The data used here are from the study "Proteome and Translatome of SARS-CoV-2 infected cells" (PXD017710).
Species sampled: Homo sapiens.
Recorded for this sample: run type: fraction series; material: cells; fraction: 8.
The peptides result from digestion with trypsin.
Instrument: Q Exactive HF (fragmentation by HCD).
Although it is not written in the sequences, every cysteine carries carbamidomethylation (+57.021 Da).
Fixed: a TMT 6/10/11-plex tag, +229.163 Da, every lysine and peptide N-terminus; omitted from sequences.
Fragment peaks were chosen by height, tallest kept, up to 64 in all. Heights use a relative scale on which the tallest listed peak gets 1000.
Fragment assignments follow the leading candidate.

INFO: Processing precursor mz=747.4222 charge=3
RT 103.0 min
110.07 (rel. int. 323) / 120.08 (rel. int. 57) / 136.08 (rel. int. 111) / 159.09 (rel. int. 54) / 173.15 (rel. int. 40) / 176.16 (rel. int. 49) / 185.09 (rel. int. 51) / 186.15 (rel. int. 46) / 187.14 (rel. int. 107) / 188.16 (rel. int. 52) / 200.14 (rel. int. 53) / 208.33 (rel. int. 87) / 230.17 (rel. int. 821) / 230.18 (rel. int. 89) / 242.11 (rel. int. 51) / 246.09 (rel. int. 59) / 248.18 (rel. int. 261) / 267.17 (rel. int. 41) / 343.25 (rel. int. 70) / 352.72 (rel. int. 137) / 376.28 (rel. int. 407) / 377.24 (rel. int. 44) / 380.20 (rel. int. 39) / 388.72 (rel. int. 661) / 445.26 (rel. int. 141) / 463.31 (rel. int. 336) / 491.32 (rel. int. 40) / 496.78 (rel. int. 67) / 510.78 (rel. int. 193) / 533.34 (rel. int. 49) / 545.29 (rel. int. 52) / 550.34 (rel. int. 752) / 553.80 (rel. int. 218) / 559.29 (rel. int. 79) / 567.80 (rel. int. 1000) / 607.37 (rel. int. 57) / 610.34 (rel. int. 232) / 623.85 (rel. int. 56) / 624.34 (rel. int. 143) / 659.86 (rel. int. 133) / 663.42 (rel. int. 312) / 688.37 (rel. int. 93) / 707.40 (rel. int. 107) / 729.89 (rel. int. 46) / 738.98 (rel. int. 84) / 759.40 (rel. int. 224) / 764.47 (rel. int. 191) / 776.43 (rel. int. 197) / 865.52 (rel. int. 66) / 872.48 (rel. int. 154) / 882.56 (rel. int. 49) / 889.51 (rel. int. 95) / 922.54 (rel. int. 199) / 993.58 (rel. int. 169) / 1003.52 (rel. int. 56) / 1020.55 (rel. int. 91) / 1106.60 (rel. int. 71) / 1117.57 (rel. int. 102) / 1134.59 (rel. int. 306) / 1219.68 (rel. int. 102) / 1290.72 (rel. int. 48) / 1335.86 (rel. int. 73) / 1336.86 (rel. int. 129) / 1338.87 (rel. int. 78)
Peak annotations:
| m/z | ion |
|---|---|
| 376.28 | y1 |
| 463.31 | y2 |
| 550.34 | y3 |
| 663.42 | y4 |
| 764.47 | y5 |
| 865.52 | y6 |
| 922.54 | y7 |
| 993.58 | y8 |
| 377.24 | b1 |
| 533.34 | b2 |
| 267.17 | b2++ |
| 776.43 | b4 |
| 388.72 | b4++ |
| 889.51 | b5 |
| 445.26 | b5++ |
| 1020.55 | b6 |
| 510.78 | b6++ |
| 1134.59 | b7 |
| 567.80 | b7++ |
| 624.34 | b8++ |
| 659.86 | b9++ |
| 688.37 | b10++ |
| 759.40 | b4-NH3 |
| 380.20 | b4-NH3++ |
| 872.48 | b5-NH3 |
| 1003.52 | b6-NH3 |
| 1117.57 | b7-NH3 |
| 559.29 | b7-NH3++ |
| 729.89 | b11-H2O++ |
| 1106.60 | a7 |
| 246.09 | internal MN |
| 120.08 | F immonium |
| 230.17 | whole tag |
Ranked matches:
  FRQDLMNIAGTTLSSK | very strong, 99%
Mods: only the fixed ones; Mass error: +2.1 ppm; Backbone bonds with an ion: 14 of 15; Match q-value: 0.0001; Protein: T-complex protein 1 subunit beta (CCT2, P78371); Location: 155-170; Order taken from the database: Q3-D4